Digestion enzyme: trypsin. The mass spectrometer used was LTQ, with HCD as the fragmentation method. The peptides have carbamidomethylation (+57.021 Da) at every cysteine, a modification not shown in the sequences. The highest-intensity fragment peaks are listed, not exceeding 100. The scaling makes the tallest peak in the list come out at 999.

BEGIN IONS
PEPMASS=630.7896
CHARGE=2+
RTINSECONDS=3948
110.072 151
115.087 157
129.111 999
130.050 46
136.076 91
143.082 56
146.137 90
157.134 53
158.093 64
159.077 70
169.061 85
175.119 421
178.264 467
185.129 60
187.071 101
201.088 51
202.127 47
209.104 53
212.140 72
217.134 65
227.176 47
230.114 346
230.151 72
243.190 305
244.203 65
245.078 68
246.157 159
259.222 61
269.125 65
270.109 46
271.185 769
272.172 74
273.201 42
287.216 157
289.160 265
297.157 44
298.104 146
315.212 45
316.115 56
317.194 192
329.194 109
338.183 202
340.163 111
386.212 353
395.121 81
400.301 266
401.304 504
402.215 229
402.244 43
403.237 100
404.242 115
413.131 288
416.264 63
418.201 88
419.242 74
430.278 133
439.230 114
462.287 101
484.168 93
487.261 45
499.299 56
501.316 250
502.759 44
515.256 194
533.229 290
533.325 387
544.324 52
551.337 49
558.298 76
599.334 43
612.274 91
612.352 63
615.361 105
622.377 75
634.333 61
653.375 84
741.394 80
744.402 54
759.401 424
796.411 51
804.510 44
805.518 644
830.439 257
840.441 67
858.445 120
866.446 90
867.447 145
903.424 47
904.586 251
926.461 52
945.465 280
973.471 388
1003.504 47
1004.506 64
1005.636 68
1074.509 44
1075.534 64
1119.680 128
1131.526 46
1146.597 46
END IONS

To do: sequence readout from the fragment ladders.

The precursor at m/z 630.7896, charge 2+, has a neutral mass of 1259.565 Da.

The y series is read from the C-terminus and starts from water plus a proton (19.018):
y1 175.119: +156.101 = R
y2 246.157: +71.038 = A
y3 317.194: +71.037 = A
y4 430.278: +113.084 = L/I
y5 501.316: +71.038 = A
y7 759.401: +258.085 = a gap consistent with E + E
y8 830.439: +71.038 = A
y9 945.465: +115.026 = D
y10 1074.509: +129.044 = E
y11 1131.526: +57.017 = G
Delta mass, final y ion to intact peptide (MH+): 129.05 = E

b ladder, starting at 1.007 for a proton, read from the N-terminus:
b(n) 187.071: +186.064 = a gap that could be W, or A + D, or E + G
b(n) 316.115: +129.044 = E

The steps fix EGEDA{258.085}ALAAR, where a mass stands for residues that they leave open. L = Leu or Ile.

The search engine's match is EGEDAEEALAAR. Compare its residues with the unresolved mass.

Gap 258.085 -> EE (258.085)
Whole peptide: calculated 1259.563 Da, measured 1259.565.

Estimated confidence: 99%
Labelled peaks: 759.401 -> y7 | 175.119 -> y1 | 413.131 -> b4-H2O | 945.465 -> y9 | 830.439 -> y8 | 501.316 -> y5 | 317.194 -> y3 | 246.157 -> y2 | 298.104 -> b3-H2O | 430.278 -> y4 | 187.071 -> b2 | 484.168 -> b5-H2O | 169.061 -> b2-H2O | 741.394 -> y7-H2O | 159.077 -> a2 | 158.093 -> y1-NH3 | 612.352 -> y6-H2O | 316.115 -> b3 | 1131.526 -> y11 | 1074.509 -> y10